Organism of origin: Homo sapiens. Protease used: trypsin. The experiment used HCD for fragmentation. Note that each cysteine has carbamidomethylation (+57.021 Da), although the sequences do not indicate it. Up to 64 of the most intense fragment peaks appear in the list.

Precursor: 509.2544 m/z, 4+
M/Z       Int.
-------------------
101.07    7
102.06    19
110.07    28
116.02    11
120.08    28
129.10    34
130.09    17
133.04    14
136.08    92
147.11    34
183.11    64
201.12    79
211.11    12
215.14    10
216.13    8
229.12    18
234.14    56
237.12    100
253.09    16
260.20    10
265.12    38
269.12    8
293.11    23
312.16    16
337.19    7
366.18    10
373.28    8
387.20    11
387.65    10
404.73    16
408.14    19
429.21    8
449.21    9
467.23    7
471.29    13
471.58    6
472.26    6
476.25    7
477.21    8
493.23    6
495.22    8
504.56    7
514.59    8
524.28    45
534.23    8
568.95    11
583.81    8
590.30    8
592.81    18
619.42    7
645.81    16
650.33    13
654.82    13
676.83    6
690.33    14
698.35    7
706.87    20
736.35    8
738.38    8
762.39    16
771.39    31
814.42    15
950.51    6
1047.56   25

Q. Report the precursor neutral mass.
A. Result 2032.988 Da; calc: (m/z − 1.00728) × 4.

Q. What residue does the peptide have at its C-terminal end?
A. Residue: lysine (K).

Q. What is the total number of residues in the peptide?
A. The peptide is 17 residues long.

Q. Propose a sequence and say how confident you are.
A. EVTYELDHPGFQIRDSK
How sure: 99%
Other possibilities: none

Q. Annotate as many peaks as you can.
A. 147.11: y1 +K | 234.14: y2 +S | 950.51: y8 | 1047.56: y9 +P | 524.28: y9^2 | 592.81: y10^2 +H | 650.33: y11^2 +D | 706.87: y12^2 +L | 471.58: y12^3 | 771.39: y13^2 +E | 514.59: y13^3 | 568.95: y14^3 +Y | 229.12: b2 +EV | 493.23: b4 +TY | 129.10: y1-H2O | 130.09: y1-NH3 | 216.13: y2-H2O | 583.81: y10-H2O^2 | 698.35: y12-NH3^2 | 762.39: y13-H2O^2 | 211.11: b2-H2O | 312.16: b3-H2O | 102.06: a1 | 201.12: a2 | 237.12: internal TY-CO | 253.09: internal DH | 265.12: internal TY | 293.11: internal YE | 366.18: internal LDH | 495.22: internal ELDH | 101.07: immonium Q | 110.07: immonium H | 120.08: immonium F | 136.08: immonium Y